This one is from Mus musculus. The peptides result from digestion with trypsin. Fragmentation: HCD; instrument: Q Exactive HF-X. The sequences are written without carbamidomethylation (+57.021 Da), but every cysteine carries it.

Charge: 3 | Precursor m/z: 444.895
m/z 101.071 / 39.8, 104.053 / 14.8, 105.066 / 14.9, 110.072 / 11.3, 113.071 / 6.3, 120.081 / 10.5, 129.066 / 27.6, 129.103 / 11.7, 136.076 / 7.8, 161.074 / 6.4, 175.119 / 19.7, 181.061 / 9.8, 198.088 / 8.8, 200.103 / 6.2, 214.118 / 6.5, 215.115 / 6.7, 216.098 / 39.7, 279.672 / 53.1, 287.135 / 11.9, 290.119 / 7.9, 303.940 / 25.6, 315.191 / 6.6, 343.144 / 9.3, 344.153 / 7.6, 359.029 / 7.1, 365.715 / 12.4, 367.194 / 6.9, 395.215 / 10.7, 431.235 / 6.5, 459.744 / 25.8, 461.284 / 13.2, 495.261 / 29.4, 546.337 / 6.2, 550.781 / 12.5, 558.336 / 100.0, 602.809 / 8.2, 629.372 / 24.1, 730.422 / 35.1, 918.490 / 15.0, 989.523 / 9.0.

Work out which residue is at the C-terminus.
Arginine (R)

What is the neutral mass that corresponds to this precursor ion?
The value is 1331.663 Da, the product of (m/z − 1.00728) and 3.

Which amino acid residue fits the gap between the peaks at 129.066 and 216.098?
A residue mass of 87.032, that of serine (S), matches the observed gap of 87.032.

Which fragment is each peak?
175.119: y1
461.284: y4
558.336: y5
279.672: y5^2
629.372: y6
315.191: y6^2
730.422: y7
365.715: y7^2
431.235: y8^2
918.490: y9
459.744: y9^2
989.523: y10
495.261: y10^2
602.809: y12^2
129.066: b2
216.098: b3
550.781: y11-NH3^2
198.088: b3-H2O
101.071: a2
200.103: QA internal
287.135: ASQ internal
290.119: GMT internal
104.053: M immonium

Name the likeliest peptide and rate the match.
GASQAGMTAPGTKR, 99%

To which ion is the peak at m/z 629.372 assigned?
The ion y6 gives the peak at m/z 629.372; it corresponds to the last 6 residues (APGTKR), charge 1+.

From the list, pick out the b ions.
b2 and b3.

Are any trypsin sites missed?
1 (after K13).